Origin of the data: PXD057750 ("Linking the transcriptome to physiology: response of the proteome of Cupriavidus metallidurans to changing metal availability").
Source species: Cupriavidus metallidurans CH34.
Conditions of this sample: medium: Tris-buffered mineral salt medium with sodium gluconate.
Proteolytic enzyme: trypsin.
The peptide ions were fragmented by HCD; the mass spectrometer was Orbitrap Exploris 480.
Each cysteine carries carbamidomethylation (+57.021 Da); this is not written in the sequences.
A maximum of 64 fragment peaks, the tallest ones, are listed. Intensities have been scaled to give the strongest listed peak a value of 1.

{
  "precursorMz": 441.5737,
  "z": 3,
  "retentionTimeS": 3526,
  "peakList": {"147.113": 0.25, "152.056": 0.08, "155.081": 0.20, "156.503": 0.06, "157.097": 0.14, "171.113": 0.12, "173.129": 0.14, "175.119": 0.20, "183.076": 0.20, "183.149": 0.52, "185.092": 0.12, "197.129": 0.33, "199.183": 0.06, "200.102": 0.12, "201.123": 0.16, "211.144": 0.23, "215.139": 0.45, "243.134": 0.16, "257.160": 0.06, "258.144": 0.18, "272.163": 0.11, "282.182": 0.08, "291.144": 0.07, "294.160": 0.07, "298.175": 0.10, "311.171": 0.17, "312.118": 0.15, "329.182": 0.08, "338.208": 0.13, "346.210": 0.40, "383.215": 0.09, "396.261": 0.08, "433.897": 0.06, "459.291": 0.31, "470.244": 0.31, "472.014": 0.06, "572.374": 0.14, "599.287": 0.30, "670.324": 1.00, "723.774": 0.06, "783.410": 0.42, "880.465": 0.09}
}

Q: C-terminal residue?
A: R (arginine).

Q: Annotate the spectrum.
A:
175.119 y(1)
215.139 a(2)
243.134 b(2)
282.182 internal PLA
291.144 y(5)-18^2
298.175 internal LSP
338.208 b(3)-18
383.215 y(3)
470.244 y(4)
599.287 y(5)
670.324 y(6)
783.410 y(7)
880.465 y(8)

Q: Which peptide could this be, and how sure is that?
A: ELLSPLAESAHR 99%

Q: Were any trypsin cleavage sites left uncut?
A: No site was missed.

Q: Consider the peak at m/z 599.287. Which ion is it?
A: The signal at m/z 599.287 is annotated y(5): the last 5 residues (ESAHR), charge 1+.